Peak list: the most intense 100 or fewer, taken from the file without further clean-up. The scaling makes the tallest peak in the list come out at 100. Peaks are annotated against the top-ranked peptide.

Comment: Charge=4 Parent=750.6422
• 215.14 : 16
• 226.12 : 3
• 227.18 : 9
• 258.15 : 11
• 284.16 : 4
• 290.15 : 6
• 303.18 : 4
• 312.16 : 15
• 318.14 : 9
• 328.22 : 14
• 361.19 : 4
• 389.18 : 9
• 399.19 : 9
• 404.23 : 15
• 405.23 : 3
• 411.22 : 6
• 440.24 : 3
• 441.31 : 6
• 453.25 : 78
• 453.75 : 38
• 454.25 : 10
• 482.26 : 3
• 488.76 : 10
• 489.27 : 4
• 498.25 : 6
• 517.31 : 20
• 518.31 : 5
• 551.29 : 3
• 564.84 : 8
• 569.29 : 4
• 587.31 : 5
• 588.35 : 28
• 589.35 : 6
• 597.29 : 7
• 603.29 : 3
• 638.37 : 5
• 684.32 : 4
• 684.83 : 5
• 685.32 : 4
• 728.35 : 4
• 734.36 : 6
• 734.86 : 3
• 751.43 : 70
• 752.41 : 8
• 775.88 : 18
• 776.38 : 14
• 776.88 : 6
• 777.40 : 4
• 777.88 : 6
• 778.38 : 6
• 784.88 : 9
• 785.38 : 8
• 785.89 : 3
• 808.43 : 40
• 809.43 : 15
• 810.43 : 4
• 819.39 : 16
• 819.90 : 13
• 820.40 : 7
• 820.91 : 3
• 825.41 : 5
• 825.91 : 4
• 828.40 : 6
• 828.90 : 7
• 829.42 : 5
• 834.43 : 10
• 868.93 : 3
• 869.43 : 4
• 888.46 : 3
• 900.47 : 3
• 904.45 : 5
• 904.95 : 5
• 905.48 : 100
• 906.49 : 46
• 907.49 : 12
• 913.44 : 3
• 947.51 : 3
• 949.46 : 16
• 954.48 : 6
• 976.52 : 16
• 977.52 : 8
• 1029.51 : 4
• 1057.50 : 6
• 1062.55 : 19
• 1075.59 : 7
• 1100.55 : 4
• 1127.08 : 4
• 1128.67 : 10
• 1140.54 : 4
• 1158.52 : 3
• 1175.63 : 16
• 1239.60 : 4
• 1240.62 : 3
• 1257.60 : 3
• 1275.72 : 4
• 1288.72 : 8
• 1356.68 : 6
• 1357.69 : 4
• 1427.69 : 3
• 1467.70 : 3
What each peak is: 303.18 = y2, 404.23 = y3, 517.31 = y4, 588.35 = y5, 808.43 = y7, 905.48 = y8, 453.25 = y8²⁺, 976.52 = y9, 488.76 = y9²⁺, 1075.59 = y10, 258.15 = b3, 569.29 = b6, 888.46 = y8-NH3, 551.29 = b6-H2O, 904.45 = b18-H2O²⁺, 226.12 = APG internal, 284.16 = SPV internal, 312.16 = PVD internal, 318.14 = PGY internal, 389.18 = APGY internal, 399.19 = SPVD internal, 411.22 = PVDV internal, 482.26 = PVDVA internal, 597.29 = PVDVAD internal, 405.23 = y3 M+1, 453.75 = y8²⁺ M+1, 454.25 = y8²⁺ M+2, 489.27 = y9²⁺ M+1, 518.31 = y4 M+1, 589.35 = y5 M+1, 809.43 = y7 M+1, 904.95 = b18-H2O²⁺ M+1, 906.49 = y8 M+1, 907.49 = y8 M+2, 977.52 = y9 M+1
What it could be:
* GISPVDVADLTAADHYVTVVAPGYALTQR, probability 99%
Mass error: -0.1 ppm
Matched intensity: 53%
Backbone bonds with an ion: 10 of 28
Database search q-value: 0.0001
From protein: PEGA domain-containing protein (MXAN_5743, Q1D0E3)
Species: Myxococcus xanthus
Measured neutral mass: 2998.540 Da

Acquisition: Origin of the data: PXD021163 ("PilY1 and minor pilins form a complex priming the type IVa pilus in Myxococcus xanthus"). The sample is from Myxococcus xanthus DK 1622. Recorded for this sample: strain: DK1622 derivative. Enzyme used for proteolysis: trypsin. Run on Q Exactive.